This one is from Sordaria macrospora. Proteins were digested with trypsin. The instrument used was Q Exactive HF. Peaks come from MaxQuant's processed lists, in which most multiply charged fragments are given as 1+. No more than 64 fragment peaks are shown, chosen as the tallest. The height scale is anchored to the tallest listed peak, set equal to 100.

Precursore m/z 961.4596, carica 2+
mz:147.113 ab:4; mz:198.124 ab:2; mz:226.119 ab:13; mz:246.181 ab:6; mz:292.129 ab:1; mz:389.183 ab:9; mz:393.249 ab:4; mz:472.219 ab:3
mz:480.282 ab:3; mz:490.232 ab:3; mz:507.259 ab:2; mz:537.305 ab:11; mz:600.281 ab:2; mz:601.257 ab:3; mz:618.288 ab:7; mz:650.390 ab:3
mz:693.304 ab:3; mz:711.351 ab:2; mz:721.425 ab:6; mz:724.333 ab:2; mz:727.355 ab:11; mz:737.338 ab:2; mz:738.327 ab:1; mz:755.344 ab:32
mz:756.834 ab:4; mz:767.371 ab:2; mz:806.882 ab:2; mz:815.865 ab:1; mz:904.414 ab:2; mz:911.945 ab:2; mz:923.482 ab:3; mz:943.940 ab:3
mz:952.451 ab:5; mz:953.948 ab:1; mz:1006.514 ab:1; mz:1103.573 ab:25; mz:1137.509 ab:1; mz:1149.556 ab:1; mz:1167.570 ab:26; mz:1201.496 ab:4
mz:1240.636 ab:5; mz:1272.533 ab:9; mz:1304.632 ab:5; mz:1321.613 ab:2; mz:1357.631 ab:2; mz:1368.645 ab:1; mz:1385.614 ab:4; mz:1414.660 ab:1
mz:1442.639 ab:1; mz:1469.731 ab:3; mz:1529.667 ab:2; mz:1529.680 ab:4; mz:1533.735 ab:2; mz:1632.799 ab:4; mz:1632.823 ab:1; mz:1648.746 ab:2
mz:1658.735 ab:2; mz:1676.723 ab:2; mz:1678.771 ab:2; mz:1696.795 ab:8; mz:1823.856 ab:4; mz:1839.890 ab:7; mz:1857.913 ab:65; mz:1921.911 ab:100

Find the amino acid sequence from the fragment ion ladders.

Precursor: m/z 961.4596; charge: 2+; neutral mass: 1920.905 Da.

y ladder from the C-terminus, baseline water + proton = 19.018:
y1 147.113: +128.095 = K
y2 246.181: +99.068 = V
y3 393.249: +147.068 = F
y4 480.282: +87.033 = S
y5 537.305: +57.023 = G
y6 650.390: +113.085 = L/I
y7 721.425: +71.035 = A
y9 923.482: +202.057 = a gap that could be D + S
y11 1167.570: +244.088 = a gap that could be D + E, or M(+15.99) + P
y12 1304.632: +137.062 = H
y14 1533.735: +229.103 = a gap that could be Q + T
y15 1696.795: +163.060 = Y
Whole peptide (MH+) minus the last y ion: 225.12 = a gap that could be P + Q

b ladder from the N-terminus, baseline proton = 1.007:
b2 226.119: +225.112 = a gap that could be P + Q
b3 389.183: +163.064 = Y
b4 490.232: +101.049 = T
b5 618.288: +128.056 = Q
b6 755.344: +137.056 = H
b? 1201.496: +446.152 = a gap that this step does not resolve
b? 1272.533: +71.037 = A
b? 1385.614: +113.081 = L/I
b? 1442.639: +57.025 = G
b? 1529.667: +87.028 = S
b? 1676.723: +147.056 = F
Gap between the last b ion and the whole peptide (MH+, less water): 227.18 = a gap that could be K + V

Combined: [225.112]YTQH[244.088][202.057]ALGSFVK. These steps give only the mass of each gap. Mass does not tell L from I, so L stands for either.

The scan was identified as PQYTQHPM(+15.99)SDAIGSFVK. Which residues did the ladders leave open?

Gap 225.112 -> PQ (225.111)
Gap 244.088 -> PM(+15.99) (244.088)
Gap 202.057 -> SD (202.059)
Whole peptide: calculated 1920.904 Da, measured 1920.905.

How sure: confident
Fragment assignments: 147.113 -> y1 +K; 246.181 -> y2 +V; 393.249 -> y3 +F; 480.282 -> y4 +S; 537.305 -> y5 +G; 650.390 -> y6 +I; 721.425 -> y7 +A; 923.482 -> y9 +SD; 1167.570 -> y11 +PM(+15.99); 1304.632 -> y12 +H; 1533.735 -> y14 +TQ; 767.371 -> y14^2; 1696.795 -> y15 +Y; 226.119 -> b2 +PQ; 389.183 -> b3 +Y; 490.232 -> b4 +T; 618.288 -> b5 +Q; 755.344 -> b6 +H; 1201.496 -> b10; 601.257 -> b10^2; 1272.533 -> b11 +A; 1385.614 -> b12 +I; 693.304 -> b12^2; 1442.639 -> b13 +G; 1529.667 -> b14 +S; 1676.723 -> b15 +F; 1006.514 -> y10-CH4SO; 1103.573 -> y11-CH4SO; 1149.556 -> y11-H2O; 1240.636 -> y12-CH4SO; 1469.731 -> y14-CH4SO; 1632.799 -> y15-CH4SO; 904.414 -> y16-NH3^2; 472.219 -> b4-H2O; 600.281 -> b5-H2O; 737.338 -> b6-H2O; 738.327 -> b6-NH3; 1321.613 -> b12-CH4SO; 1658.735 -> b15-H2O; 198.124 -> a2; 727.355 -> a6; 1648.746 -> a15; 952.451 -> precursor-H2O^2; 1921.911 -> precursor; 292.129 -> internal QY